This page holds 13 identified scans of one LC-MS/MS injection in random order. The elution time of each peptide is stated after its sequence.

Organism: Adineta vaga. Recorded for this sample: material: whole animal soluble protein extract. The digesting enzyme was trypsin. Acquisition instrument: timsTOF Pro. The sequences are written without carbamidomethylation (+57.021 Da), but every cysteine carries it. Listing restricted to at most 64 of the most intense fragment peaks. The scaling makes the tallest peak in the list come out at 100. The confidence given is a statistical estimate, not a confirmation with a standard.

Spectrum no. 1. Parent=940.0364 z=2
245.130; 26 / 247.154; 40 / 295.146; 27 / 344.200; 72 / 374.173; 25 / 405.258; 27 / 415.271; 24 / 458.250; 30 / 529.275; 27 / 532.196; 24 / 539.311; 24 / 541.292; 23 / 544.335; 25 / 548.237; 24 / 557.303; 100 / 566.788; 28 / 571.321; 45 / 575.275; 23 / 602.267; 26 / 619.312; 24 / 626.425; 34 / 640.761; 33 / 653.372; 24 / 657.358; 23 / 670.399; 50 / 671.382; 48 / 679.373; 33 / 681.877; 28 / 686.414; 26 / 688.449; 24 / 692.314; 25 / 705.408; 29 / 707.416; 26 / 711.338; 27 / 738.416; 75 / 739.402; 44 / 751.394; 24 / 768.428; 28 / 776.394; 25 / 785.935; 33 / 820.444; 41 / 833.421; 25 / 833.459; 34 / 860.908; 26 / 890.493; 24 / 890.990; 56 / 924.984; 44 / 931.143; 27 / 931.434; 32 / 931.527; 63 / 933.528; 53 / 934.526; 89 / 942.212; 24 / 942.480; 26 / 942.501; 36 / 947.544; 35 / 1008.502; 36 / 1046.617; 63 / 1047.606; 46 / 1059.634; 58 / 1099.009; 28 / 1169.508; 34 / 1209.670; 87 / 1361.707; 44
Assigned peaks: y7 705.408 | y8 820.444 | y9 933.528 | y10 1046.617 | y11 1209.670 | y14^2 768.428 | y16^2 890.493 | b3 344.200 | b5 557.303 | b6 670.399 | b7 833.459 | b9 1059.634 | b6-NH3 653.372 | parent-NH3^2 931.527
Peptide call: VPFVNIYLLDTVTGSLK
Probability correct: 99%
Lower-ranked matches: nothing close
RT (min): 95.8

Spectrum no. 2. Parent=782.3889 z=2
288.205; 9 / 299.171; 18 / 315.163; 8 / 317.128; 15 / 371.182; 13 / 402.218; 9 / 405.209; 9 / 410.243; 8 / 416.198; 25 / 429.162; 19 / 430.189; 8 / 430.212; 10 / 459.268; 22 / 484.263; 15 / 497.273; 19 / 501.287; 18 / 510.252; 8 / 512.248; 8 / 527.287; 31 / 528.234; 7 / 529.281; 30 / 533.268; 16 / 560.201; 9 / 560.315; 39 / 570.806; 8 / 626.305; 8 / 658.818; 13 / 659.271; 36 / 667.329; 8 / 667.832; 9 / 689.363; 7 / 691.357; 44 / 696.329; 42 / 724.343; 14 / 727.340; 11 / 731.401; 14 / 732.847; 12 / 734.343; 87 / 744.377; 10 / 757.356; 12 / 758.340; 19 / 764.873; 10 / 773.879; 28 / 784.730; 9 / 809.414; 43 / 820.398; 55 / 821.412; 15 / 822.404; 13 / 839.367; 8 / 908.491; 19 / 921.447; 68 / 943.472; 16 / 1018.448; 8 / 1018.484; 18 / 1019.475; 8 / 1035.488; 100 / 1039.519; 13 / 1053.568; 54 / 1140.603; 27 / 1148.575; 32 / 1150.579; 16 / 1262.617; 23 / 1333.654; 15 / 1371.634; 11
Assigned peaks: y2 288.205 | y4 459.268 | y5 560.315 | y6 691.357 | y7 820.398 | y8 921.447 | y9 1035.488 | y10 1148.575 | y11 1262.617 | y12 1333.654 | y12^2 667.329 | y13^2 732.847 | b4 416.198 | b5 529.281 | b7 744.377 | y12-NH3^2 658.818 | y13-NH3^2 724.343 | b7-NH3 727.340 | b13-H2O 1371.634 | a5 501.287 | parent-NH3^2 773.879 | internal-ANL 299.171 | internal-MAN 317.128 | internal-MANL 430.212 | y12^2 iso1 667.832
Peptide call: VMANLNTEMTNGLR
Probability correct: 99%
Lower-ranked matches: nothing close
RT (min): 48.5

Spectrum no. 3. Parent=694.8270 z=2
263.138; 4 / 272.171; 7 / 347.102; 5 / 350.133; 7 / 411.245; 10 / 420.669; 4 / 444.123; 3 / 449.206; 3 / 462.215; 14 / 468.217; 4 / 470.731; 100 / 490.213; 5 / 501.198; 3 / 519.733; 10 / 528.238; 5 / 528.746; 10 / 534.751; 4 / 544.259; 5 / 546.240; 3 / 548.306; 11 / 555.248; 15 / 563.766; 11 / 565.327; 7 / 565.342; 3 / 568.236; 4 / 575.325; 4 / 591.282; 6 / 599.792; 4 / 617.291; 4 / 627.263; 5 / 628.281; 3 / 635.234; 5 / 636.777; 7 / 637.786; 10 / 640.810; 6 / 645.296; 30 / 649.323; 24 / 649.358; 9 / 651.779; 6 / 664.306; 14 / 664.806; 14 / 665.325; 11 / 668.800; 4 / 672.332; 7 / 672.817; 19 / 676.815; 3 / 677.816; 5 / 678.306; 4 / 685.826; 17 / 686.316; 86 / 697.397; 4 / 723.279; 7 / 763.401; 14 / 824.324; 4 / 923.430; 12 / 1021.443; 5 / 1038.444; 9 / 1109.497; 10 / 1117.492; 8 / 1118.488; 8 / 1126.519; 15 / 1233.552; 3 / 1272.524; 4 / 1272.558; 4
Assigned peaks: y2 272.171 | y4 565.327 | y7^2 470.731 | y8^2 528.238 | y9 1126.519 | y9^2 563.766 | y10^2 645.296 | b2 263.138 | b4 449.206 | b6 723.279 | b7 824.324 | b9 1117.492 | y3-NH3 411.245 | y4-NH3 548.306 | y5-NH3 649.358 | y6-NH3 763.401 | y7-NH3 923.430 | y7-NH3^2 462.215 | y8-NH3 1038.444 | y8-NH3^2 519.733 | y9-NH3 1109.497 | y9-NH3^2 555.248 | y10-NH3 1272.558 | y10-NH3^2 636.777 | parent-H2O^2 685.826 | parent-NH3^2 686.316 | internal-ADC 347.102 | internal-YAD 350.133 | b9 iso1 1118.488
Peptide call: VYADCNTHRPR
Probability correct: 99%
Lower-ranked matches: nothing close
RT (min): 2.8

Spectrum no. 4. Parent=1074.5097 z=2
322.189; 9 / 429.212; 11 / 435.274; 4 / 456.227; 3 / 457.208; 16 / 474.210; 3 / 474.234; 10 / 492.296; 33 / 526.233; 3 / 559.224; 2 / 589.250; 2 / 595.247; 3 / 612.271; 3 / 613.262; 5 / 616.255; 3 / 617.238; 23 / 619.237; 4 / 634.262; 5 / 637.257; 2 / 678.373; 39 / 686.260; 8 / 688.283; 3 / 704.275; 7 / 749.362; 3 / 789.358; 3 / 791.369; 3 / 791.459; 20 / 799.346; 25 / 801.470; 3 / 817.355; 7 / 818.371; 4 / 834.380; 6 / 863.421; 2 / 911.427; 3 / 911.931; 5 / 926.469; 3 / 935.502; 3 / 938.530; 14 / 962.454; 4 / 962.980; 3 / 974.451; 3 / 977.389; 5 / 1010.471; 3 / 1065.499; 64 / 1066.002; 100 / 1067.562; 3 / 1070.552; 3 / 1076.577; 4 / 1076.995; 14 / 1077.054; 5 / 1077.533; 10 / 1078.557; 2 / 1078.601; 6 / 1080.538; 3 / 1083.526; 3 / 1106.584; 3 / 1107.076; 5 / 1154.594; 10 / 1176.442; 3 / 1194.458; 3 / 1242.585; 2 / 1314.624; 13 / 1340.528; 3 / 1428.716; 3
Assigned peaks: y2 322.189 | y3 435.274 | y4 492.296 | y5 678.373 | y6 791.459 | y7 938.530 | y8 1067.562 | y9 1154.594 | y10 1314.624 | y14^2 911.427 | y16^2 1010.471 | b4 474.234 | b5 634.262 | b7 834.380 | y12-NH3^2 749.362 | b4-H2O 456.227 | b4-NH3 457.208 | b5-H2O 616.255 | b5-NH3 617.238 | b6-NH3 704.275 | b7-NH3 817.355 | b8-NH3 977.389 | b11-NH3 1340.528 | parent-H2O^2 1065.499 | parent-NH3^2 1066.002 | y14^2 iso1 911.931
Peptide call: QPTFCSICSEFIWGIFR
Probability correct: 99%
Lower-ranked matches: nothing close
RT (min): 96.4

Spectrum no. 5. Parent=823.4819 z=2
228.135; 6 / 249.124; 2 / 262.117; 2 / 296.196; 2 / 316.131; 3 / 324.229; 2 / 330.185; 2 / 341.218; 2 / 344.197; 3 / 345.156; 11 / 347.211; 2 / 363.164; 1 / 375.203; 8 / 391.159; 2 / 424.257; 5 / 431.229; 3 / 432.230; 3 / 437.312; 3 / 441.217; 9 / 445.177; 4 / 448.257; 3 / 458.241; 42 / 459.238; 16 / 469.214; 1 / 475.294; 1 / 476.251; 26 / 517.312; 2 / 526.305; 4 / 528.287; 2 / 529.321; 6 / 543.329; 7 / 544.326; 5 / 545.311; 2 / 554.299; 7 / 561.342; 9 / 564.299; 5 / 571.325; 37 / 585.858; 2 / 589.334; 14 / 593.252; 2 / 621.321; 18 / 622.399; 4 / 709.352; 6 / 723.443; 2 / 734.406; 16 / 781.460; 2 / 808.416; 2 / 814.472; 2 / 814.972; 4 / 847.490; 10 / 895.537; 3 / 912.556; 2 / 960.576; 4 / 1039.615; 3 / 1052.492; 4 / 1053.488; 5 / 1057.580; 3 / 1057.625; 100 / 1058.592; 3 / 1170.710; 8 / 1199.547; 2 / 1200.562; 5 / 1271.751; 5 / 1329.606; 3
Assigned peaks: y6 564.299 | y7 621.321 | y8 734.406 | y9 847.490 | y10 960.576 | y11 1057.625 | y11^2 529.321 | y12 1170.710 | y12^2 585.858 | y13 1271.751 | b2 228.135 | b3 375.203 | b4 476.251 | b5 589.334 | b8 912.556 | y11-H2O 1039.615 | b4-H2O 458.241 | b5-H2O 571.325 | b7-H2O 781.460 | b8-NH3 895.537 | a3 347.211 | a4 448.257 | a5 561.342 | parent-H2O^2 814.472 | parent-NH3^2 814.972 | internal-FT 249.124 | internal-NF 262.117 | internal-IPL 324.229 | internal-LIGG 341.218 | internal-NFT-H2O 345.156 | internal-NFT 363.164 | internal-IPLL 437.312
Peptide call: LNFTIPLLIGGATTSK
Probability correct: 99%
Lower-ranked matches: nothing close
RT (min): 89.5

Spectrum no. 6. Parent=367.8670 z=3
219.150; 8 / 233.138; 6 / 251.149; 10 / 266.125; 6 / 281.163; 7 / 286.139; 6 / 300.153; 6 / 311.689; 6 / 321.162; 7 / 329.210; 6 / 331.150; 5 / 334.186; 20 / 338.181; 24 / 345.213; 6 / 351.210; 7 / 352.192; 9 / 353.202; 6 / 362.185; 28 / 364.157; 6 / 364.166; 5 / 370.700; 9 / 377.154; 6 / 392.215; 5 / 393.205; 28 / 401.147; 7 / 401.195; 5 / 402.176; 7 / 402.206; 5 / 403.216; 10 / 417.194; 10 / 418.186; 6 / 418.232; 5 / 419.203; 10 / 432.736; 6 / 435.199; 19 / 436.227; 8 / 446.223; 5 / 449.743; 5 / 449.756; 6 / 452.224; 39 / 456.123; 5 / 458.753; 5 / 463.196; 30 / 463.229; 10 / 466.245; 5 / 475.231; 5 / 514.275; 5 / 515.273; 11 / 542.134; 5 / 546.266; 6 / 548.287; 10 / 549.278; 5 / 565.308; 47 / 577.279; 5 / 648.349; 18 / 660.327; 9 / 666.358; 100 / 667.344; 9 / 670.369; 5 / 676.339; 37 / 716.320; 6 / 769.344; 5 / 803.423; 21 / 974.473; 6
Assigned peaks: y2 338.181 | y3 452.224 | y4 565.308 | y5 666.358 | y6 803.423 | y6^2 402.206 | y7^2 458.753 | b4 436.227 | y3-NH3 435.199 | y4-NH3 548.287 | y5-H2O 648.349 | y6-H2O^2 393.205 | y7-H2O^2 449.743 | y8-NH3^2 514.275 | b3-H2O 281.163 | b4-NH3 419.203 | parent-NH3^3 362.185 | internal-LH 251.149
Peptide call: GQLHTLNYR
Probability correct: 99%
Lower-ranked matches: nothing close
RT (min): 13.7

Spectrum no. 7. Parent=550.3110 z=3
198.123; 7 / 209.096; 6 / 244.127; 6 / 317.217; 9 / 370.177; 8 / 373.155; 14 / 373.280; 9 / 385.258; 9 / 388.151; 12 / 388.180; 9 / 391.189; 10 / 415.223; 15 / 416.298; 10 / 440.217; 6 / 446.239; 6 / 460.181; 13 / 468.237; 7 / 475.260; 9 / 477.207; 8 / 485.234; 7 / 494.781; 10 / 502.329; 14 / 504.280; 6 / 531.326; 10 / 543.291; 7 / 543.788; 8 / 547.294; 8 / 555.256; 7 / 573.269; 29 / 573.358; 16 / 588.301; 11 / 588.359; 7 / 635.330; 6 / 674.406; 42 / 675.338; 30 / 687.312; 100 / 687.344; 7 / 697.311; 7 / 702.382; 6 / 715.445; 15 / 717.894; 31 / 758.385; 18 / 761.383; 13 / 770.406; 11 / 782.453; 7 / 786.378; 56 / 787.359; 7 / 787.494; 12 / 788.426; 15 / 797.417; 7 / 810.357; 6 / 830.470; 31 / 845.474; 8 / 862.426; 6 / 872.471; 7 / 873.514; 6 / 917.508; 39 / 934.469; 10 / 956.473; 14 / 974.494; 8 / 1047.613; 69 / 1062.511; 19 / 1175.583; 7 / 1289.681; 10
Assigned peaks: y3 373.280 | y4 502.329 | y5 573.358 | y6 674.406 | y7 787.494 | y9 1047.613 | y10^2 588.359 | y13^2 717.894 | b8 862.426 | internal-SGDK 388.180
Peptide call: TLSGDKPYITAELLK
Probability correct: 99%
Lower-ranked matches: nothing close
RT (min): 52.7

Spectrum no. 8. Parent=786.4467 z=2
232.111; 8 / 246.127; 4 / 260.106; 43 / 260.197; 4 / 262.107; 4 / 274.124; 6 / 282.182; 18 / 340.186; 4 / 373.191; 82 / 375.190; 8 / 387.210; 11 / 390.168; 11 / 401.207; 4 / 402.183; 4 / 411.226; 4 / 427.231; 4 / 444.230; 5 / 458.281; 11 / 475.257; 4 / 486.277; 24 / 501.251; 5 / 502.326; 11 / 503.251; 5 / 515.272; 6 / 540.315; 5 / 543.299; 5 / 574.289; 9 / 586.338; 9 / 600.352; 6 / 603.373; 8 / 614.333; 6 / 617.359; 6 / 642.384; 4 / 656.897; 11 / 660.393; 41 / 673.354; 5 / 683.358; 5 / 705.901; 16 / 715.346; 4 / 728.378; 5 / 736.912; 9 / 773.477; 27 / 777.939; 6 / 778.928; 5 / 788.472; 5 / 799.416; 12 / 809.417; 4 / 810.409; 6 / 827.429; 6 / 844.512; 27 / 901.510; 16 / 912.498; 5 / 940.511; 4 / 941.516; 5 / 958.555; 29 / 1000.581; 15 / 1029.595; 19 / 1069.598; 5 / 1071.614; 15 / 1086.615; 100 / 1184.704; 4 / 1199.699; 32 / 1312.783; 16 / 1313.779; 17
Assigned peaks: y2 260.197 | y4 502.326 | y5 603.373 | y6 660.393 | y7 773.477 | y8 844.512 | y9 958.555 | y10 1029.595 | y11 1086.615 | y12 1199.699 | y12^2 600.352 | y13 1312.783 | y13^2 656.897 | y14^2 736.912 | b2 260.106 | b3 373.191 | b4 486.277 | b5 543.299 | b6 614.333 | b7 728.378 | b8 799.416 | b9 912.498 | y6-H2O 642.384 | y11-NH3 1069.598 | a2 232.111 | a4 458.281 | a6 586.338 | parent-NH3^2 777.939 | internal-CL-CO 246.127 | internal-CL 274.124 | internal-CLI 387.210 | internal-LGTE 401.207 | internal-CLIG 444.230 | y13 iso1 1313.779
Peptide call: VCLIGANALGTEILK
Probability correct: 99%
Lower-ranked matches: nothing close
RT (min): 73.7

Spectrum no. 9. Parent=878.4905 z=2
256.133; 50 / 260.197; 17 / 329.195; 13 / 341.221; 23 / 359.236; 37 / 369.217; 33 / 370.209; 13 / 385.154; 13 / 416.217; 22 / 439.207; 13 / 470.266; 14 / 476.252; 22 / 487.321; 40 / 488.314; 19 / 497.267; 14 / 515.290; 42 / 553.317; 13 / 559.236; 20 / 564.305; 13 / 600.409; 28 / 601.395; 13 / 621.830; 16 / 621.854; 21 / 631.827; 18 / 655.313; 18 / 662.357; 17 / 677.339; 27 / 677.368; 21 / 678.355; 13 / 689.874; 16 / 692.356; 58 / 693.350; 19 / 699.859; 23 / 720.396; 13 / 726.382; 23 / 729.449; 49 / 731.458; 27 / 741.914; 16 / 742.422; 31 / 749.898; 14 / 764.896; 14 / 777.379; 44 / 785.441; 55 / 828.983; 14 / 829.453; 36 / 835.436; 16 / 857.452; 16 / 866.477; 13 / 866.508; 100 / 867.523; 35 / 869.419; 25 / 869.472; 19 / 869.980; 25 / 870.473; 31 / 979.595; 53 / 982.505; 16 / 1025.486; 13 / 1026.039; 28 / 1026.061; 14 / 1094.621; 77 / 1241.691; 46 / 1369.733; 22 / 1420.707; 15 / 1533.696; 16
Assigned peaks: y2 260.197 | y4 487.321 | y5 600.409 | y6 729.449 | y7 866.508 | y8 979.595 | y9 1094.621 | y10 1241.691 | y11 1369.733 | y12^2 741.914 | y13^2 785.441 | b5 515.290 | b6 662.357 | b7 777.379 | b12^2 692.356 | b3-H2O 256.133 | b4-H2O 369.217 | b5-H2O 497.267 | parent-H2O^2 869.472 | parent-NH3^2 869.980 | internal-LNL 341.221 | internal-SSLQ 416.217 | internal-SLQF 476.252
Peptide call: VSSLQFDIHELNLIK
Probability correct: 99%
Lower-ranked matches: nothing close
RT (min): 76.2

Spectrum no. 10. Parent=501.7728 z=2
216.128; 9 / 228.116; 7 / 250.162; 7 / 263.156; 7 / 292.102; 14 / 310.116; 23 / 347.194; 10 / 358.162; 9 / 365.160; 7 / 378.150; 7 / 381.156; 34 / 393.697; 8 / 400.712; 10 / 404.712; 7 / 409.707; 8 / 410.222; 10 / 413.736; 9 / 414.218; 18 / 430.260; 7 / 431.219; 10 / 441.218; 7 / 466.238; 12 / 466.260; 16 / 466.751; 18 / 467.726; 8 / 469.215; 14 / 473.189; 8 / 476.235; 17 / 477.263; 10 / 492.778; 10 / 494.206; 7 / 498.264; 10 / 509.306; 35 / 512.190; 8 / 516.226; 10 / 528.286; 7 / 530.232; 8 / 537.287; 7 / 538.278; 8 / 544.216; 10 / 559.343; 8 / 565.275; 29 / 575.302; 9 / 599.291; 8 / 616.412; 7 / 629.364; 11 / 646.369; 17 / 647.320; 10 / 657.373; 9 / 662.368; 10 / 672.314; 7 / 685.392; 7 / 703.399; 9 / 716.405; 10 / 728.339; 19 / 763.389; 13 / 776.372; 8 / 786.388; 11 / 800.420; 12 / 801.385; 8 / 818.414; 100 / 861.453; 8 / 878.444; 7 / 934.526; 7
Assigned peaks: y4 509.306 | y5 646.369 | y7 818.414 | y7^2 409.707 | y8^2 466.260 | b6 565.275 | b7 728.339 | y7-H2O 800.420 | y7-NH3 801.385 | y7-H2O^2 400.712 | internal-GDH 310.116 | internal-GDHA 381.156
Peptide call: AIGDHAYKK
Probability correct: 99%
Lower-ranked matches: nothing close
RT (min): 1.9

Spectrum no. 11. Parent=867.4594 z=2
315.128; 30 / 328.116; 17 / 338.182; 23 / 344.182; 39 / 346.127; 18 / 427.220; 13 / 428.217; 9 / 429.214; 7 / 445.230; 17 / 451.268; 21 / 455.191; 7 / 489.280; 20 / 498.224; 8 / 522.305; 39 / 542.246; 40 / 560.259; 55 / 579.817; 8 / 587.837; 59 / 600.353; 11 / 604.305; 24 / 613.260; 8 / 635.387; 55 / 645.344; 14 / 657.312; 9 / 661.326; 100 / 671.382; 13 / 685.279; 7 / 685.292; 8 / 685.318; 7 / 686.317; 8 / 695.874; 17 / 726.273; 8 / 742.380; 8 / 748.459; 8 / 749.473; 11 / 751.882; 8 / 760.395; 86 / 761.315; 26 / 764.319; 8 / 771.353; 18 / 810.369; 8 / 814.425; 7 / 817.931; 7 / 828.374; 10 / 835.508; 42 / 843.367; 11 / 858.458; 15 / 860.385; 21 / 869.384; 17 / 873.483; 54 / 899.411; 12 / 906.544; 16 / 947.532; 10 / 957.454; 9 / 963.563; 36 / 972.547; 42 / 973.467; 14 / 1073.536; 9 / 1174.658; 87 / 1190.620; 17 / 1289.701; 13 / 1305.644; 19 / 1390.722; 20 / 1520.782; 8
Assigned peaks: y2 338.182 | y3 451.268 | y4 522.305 | y5 635.387 | y7 835.508 | y8 906.544 | y9 963.563 | y11 1174.658 | y11^2 587.837 | y12 1289.701 | y12^2 645.344 | y13 1390.722 | y13^2 695.874 | y14^2 760.395 | b3 344.182 | b4 445.230 | b5 560.259 | b6 657.312 | b7 771.353 | b8 828.374 | b9 899.411 | y14-NH3^2 751.882 | b4-H2O 427.220 | b5-H2O 542.246 | b8-H2O 810.369 | parent-H2O^2 858.458 | internal-ETD-H2O 328.116 | internal-ETD 346.127
Peptide call: TIETDPNGASILAIYR
Probability correct: 99%
Lower-ranked matches: nothing close
Probably mixed in: ANEIDSMVLVGDVTNR (2+), giving b3 315.128 | b4 428.217 | y4 489.280 | y5 604.305 | y6 661.326 | b7 761.315 | b8 860.385 | y8 873.483 | y9 972.547 | b9 973.467 | y11 1190.620 | y12 1305.644
RT (min): 67.9

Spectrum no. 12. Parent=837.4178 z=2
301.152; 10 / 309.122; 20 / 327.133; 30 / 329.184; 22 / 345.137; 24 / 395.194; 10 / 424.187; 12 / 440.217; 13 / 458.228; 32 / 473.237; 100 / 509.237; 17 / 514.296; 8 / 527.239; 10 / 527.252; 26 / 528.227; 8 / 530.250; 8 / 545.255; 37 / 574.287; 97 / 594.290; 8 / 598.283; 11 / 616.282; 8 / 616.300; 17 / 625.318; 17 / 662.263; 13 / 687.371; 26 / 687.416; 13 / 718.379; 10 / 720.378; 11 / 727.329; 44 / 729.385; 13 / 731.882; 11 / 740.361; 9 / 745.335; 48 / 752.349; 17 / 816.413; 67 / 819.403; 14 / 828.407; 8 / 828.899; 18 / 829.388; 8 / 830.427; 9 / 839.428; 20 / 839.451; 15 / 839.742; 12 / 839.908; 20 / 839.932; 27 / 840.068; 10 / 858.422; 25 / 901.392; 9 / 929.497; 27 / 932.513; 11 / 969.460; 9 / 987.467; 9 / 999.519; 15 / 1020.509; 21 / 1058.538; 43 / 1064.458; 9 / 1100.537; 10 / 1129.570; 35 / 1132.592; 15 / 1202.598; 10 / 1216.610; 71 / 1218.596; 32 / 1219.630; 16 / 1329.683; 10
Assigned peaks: y4 473.237 | y5 574.287 | y6 687.371 | y7 816.413 | y8 929.497 | y9 1058.538 | y10 1129.570 | y11 1216.610 | y12 1329.683 | y13^2 729.385 | b3 345.137 | b4 458.228 | b5 545.255 | b6 616.300 | b7 745.335 | b8 858.422 | b9 987.467 | b10 1100.537 | y13-H2O^2 720.378 | b3-H2O 327.133 | b4-H2O 440.217 | b5-H2O 527.252 | b5-NH3 528.227 | b6-H2O 598.283 | b7-H2O 727.329 | b9-H2O 969.460 | a8 830.427 | parent-H2O^2 828.407 | parent-NH3^2 828.899 | internal-SQL 329.184
Peptide call: ESQLSAEIELTPNDK
Probability correct: 99%
Lower-ranked matches: nothing close
RT (min): 51.2

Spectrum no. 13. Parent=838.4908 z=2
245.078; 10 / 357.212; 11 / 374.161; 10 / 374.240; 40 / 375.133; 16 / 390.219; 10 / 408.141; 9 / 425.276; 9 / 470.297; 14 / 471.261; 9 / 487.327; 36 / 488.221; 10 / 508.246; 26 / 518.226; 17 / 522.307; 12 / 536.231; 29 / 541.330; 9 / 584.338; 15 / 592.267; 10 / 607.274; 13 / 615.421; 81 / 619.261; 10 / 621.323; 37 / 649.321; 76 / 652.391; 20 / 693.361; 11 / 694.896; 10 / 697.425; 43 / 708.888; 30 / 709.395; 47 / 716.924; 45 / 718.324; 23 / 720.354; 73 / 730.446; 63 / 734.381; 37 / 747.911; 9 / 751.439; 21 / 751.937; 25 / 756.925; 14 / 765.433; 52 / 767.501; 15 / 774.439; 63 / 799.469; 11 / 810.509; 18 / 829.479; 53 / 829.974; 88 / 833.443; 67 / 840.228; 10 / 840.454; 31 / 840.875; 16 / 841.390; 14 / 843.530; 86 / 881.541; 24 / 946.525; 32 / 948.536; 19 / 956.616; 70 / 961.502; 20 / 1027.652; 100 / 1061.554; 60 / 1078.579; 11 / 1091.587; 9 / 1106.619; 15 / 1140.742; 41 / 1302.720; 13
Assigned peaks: y3 374.240 | y4 487.327 | y5 615.421 | y6 730.446 | y7 843.530 | y8 956.616 | y9 1027.652 | y10 1140.742 | y12^2 716.924 | y13^2 774.439 | b4 536.231 | b5 649.321 | b6 720.354 | b7 833.443 | b8 946.525 | b9 1061.554 | b11 1302.720 | b12^2 708.888 | b13^2 765.433 | y3-NH3 357.212 | y4-NH3 470.297 | b4-H2O 518.226 | b13-NH3^2 756.925 | a5 621.323 | parent-H2O^2 829.479 | parent-NH3^2 829.974 | internal-DE 245.078 | internal-DEY 408.141 | b12^2 iso1 709.395
Peptide call: KDEYLALLDKLNIK
Probability correct: 99%
Lower-ranked matches: nothing close
RT (min): 71.1